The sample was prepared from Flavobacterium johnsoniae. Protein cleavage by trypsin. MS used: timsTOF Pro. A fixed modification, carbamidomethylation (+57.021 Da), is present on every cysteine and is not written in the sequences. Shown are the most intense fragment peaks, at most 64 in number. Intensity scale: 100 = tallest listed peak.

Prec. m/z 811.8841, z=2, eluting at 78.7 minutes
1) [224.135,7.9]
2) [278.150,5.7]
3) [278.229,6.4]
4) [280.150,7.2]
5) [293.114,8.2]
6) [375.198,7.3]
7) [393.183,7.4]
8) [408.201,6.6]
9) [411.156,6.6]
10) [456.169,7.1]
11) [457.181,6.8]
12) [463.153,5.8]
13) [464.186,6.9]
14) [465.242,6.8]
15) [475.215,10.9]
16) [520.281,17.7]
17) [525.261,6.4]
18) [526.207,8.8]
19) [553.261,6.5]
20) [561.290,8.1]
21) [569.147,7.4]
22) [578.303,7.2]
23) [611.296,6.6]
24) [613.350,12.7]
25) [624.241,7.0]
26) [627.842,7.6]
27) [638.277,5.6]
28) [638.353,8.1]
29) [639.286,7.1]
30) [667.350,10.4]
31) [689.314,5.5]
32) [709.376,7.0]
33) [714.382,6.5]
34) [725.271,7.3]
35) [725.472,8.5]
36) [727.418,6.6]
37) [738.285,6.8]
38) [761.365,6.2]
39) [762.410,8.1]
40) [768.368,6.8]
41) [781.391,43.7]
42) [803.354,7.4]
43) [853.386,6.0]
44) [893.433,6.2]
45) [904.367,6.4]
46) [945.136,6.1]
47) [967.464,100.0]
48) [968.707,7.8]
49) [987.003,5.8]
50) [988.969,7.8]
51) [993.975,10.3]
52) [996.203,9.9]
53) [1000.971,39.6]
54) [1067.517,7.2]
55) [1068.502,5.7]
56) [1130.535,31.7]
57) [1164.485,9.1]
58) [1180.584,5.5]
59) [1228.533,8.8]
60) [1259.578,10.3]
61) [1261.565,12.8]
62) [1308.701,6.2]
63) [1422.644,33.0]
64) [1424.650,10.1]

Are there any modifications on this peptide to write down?
No, none to report.

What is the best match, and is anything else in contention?
SIYEYWNFIEMK
Confidence: 0.99
Other possibilities: none

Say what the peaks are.
278.150 = y2 | 293.114 = internal YE | 475.215 = b4-H2O | 520.281 = y4 | 638.277 = b5-H2O | 667.350 = y5 | 768.368 = y11 2+ | 781.391 = y6 | 967.464 = y7 | 1130.535 = y8 | 1259.578 = y9 | 1422.644 = y10

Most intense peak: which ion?
m/z: 967.464 | Ion: y7 | Description: the last 7 residues (WNFIEMK), charge 1+

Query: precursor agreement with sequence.
By calculation the m/z is 811.8816, which means an error of +3.1 ppm.

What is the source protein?
Uncharacterized protein (Fjoh_0916, A5FLH5), residues 86 to 97.

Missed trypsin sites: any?
There are none.